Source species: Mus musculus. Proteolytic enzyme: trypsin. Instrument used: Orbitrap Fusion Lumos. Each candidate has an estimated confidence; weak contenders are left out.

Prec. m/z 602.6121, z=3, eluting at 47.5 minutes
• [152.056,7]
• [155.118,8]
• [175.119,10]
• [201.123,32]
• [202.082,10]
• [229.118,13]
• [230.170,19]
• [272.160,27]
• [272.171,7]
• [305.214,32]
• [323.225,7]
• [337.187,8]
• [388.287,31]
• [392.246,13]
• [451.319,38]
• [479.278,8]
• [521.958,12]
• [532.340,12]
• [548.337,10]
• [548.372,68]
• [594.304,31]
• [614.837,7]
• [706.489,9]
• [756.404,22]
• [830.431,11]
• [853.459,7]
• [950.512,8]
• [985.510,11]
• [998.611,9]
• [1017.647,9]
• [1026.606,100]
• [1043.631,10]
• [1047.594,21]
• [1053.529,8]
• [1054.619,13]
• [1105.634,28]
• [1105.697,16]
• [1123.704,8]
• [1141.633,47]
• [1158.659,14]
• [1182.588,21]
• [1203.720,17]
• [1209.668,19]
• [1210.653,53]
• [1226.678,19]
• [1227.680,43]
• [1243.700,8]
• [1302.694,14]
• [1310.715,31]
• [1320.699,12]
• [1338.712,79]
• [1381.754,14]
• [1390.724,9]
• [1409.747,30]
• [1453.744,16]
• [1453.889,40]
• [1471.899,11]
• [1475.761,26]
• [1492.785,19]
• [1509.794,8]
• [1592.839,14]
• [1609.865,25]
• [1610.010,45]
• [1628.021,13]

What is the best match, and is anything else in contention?
(tmtpro)-SSDK(tmtpro)DS(ph)QAT(ph)V (high)

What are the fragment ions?
y2-H3PO4 201.123; y3-H3PO4 272.160; cleaved tag 305.214; b1 392.246; b2 479.278; b3 594.304; a4 998.611; b4 1026.606; b5 1141.633; b6-H3PO4 1210.653; b7-H3PO4 1338.712; b8-H3PO4 1409.747

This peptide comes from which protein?
Solute carrier family 23 member 2 (Slc23a2, Q9EPR4), residues 639 to 648.

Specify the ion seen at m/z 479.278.
Ion: b2. m/z: 479.278. Corresponds to the first 2 residues (SS), charge 1+.